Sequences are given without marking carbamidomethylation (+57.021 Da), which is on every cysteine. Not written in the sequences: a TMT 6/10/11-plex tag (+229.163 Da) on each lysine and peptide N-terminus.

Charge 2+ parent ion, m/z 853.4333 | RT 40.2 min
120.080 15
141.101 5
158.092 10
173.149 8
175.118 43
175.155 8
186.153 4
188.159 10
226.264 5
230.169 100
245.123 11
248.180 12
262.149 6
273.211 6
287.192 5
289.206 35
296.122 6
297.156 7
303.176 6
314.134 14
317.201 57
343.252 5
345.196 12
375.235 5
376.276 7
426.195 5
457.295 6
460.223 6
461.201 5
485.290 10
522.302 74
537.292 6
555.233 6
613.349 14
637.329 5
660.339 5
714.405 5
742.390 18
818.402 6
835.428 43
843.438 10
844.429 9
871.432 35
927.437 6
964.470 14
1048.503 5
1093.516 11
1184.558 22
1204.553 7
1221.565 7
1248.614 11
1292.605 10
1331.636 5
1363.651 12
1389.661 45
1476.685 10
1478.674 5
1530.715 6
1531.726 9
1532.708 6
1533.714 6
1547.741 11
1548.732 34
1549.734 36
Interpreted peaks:
| m/z | ion |
|---|---|
| 175.118 | y1 |
| 262.149 | y2 |
| 375.235 | y3 |
| 522.302 | y4 |
| 637.329 | y5 |
| 835.428 | y7 |
| 964.470 | y8 |
| 1093.516 | y9 |
| 1221.565 | y10 |
| 1292.605 | y11 |
| 1389.661 | y12 |
| 317.201 | b1 |
| 485.290 | b3 |
| 613.349 | b4 |
| 742.390 | b5 |
| 871.432 | b6 |
| 1184.558 | b9 |
| 1331.636 | b10 |
| 158.092 | y1-NH3 |
| 245.123 | y2-NH3 |
| 818.402 | y7-NH3 |
| 1204.553 | y10-NH3 |
| 289.206 | a1 |
| 457.295 | a3 |
| 843.438 | a6 |
| 844.429 | precursor-H2O(2+) |
| 296.122 | int. PTD-H2O |
| 297.156 | int. PAQ |
| 314.134 | int. PTD |
| 426.195 | int. PAQE |
| 461.201 | int. PTDF |
| 120.080 | immonium F |
| 230.169 | cleaved tag |
ID: SPAQEEPTDFLSR [0.99]
Mods: only the fixed ones | Theoretical neutral mass: 1704.8522 Da | Precursor error: -0.1 ppm | Explained intensity: 71% | Bonds covered: 11 of 12 | From protein: Bcl-2-like protein 12 (BCL2L12, Q9HB09) | Protein positions: 37-49 | Precursor neutral mass: 1704.852 Da | Residues whose order the peaks leave open: P7-T8

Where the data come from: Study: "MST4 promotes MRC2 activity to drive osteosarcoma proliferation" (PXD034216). Sample organism: Homo sapiens. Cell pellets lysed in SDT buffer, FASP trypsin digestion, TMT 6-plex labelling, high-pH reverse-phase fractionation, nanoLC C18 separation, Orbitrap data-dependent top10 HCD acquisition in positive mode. Sample conditions: strain: SaOS-2; material: osteosarcoma cells; tmt mix: MST4 overexpression and empty vector control, three replicates each. Proteins were digested with trypsin. Spectra from Orbitrap Fusion, fragmentation method HCD.